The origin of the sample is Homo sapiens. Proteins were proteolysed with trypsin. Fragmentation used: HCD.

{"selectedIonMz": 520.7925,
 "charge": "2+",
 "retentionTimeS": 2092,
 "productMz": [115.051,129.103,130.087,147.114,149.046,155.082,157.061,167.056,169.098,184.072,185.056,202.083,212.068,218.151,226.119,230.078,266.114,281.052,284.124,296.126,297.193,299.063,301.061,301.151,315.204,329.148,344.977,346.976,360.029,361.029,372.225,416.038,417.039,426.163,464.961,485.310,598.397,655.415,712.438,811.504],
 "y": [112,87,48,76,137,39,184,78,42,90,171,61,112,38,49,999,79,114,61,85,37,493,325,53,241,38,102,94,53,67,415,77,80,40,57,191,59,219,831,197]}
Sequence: NN[Deamidated]VGGLLGPAK
Estimated confidence: moderate, 80%
Close rivals: N[Deamidated]NVGGLLGPAK [very weak, 20%]
Marked peaks (first sequence): 230.078 -> b2+, 712.438 -> y8+, 372.225 -> y4+, 315.204 -> y3+, 655.415 -> y7+, 811.504 -> y9+, 485.310 -> y5+, 212.068 -> b2-H2O+, 115.051 -> internal-GG, 129.103 -> y1-H2O+, 147.114 -> y1+, 202.083 -> a2+, 598.397 -> y6+, 301.151 -> a3+, 226.119 -> internal-GPA, 130.087 -> y1-NH3+, 169.098 -> internal-PA, 426.163 -> b5-NH3+, 155.082 -> internal-GP, 329.148 -> b3+, 218.151 -> y2+, 297.193 -> y3-H2O+